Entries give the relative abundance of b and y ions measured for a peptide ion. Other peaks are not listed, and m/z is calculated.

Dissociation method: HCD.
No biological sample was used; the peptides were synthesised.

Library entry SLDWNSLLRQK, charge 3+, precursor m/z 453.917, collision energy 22
147.113 | 1 [y_1]; 201.123 | 11 [b_2]; 316.150 | 2 [b_3]; 372.740 | 1 [y_6^2]; 429.761 | 3 [y_7^2]
431.272 | 1 [y_3]; 522.801 | 12 [y_8^2]; 544.357 | 1 [y_4]; 580.315 | 100 [y_9^2]; 616.273 | 1 [b_5]
636.857 | 5 [y_10^2]; 657.441 | 1 [y_5]; 744.473 | 1 [y_6]; 858.516 | 2 [y_7]

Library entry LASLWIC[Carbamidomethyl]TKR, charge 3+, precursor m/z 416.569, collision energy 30
175.119 | 20 [y_1]; 185.128 | 29 [b_2]; 282.650 | 4 [y_4^2]; 303.214 | 5 [y_2]; 339.192 | 10 [y_5^2]
404.262 | 13 [y_3]; 432.231 | 54 [y_6^2]; 488.773 | 17 [y_7^2]; 532.289 | 27 [y_8^2]; 564.292 | 95 [y_4]
567.808 | 20 [y_9^2]; 677.376 | 100 [y_5]; 863.456 | 86 [y_6]; 976.540 | 6 [y_7]

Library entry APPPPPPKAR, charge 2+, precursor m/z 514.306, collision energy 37
169.097 | 32 [b_2]; 175.119 | 7 [y_1]; 266.150 | 6 [b_3]; 284.682 | 6 [y_5^2]; 333.208 | 13 [y_6^2]
381.735 | 29 [y_7^2]; 430.261 | 10 [y_8^2]; 568.357 | 11 [y_5]; 665.409 | 37 [y_6]; 762.462 | 46 [y_7]
859.515 | 100 [y_8]

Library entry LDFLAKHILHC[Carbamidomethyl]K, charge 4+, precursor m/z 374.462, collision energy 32
147.113 | 100 [y_1]; 222.605 | 6 [y_3^2]; 229.118 | 12 [b_2]; 307.143 | 97 [y_2]; 373.887 | 5 [y_9^3]
376.187 | 11 [b_3]; 404.218 | 55 [y_6^2]; 422.910 | 6 [y_10^3]; 444.202 | 61 [y_3]; 468.266 | 28 [y_7^2]
503.784 | 52 [y_8^2]; 557.286 | 62 [y_4]; 560.326 | 48 [y_9^2]; 670.370 | 45 [y_5]; 807.429 | 67 [y_6]
935.524 | 8 [y_7]

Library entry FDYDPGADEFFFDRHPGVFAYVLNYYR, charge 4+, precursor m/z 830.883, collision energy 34
175.119 | 50 [y_1]; 263.103 | 100 [b_2]; 501.246 | 21 [y_3]; 541.193 | 13 [b_4]; 615.289 | 43 [y_4]
728.373 | 65 [y_5]; 731.380 | 14 [y_12^2]; 827.441 | 51 [y_6]; 877.960 | 36 [y_14^2]; 927.447 | 67 [y_23^3]
990.504 | 62 [y_7]; 1061.542 | 45 [y_8]; 1082.542 | 31 [y_17^2]; 1156.076 | 17 [y_18^2]; 1208.610 | 34 [y_9]
1220.597 | 20 [y_19^2]; 1307.678 | 13 [y_10]; 1461.753 | 14 [y_12]